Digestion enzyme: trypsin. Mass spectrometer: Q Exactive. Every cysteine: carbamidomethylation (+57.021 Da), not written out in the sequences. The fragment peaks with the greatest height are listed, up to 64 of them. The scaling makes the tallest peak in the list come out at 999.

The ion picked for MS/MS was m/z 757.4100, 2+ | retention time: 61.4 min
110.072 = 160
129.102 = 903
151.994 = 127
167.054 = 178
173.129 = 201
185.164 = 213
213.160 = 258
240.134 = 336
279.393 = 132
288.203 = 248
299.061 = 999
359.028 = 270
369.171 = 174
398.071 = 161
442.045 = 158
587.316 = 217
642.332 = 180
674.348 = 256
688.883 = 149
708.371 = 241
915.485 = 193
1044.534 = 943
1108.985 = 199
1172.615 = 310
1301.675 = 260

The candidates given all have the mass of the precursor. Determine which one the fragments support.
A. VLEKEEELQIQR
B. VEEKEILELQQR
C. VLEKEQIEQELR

Answer: C
A count of matched b and y ions gives 5 for A, 0 for B and 7 for C.

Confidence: 90%
Fragment ions:
ion	m/z
y2	288.203
y5	674.348
y7	915.485
y8	1044.534
y9	1172.615
y10	1301.675
b2	213.160
y10-H2O^2	642.332
a2	185.164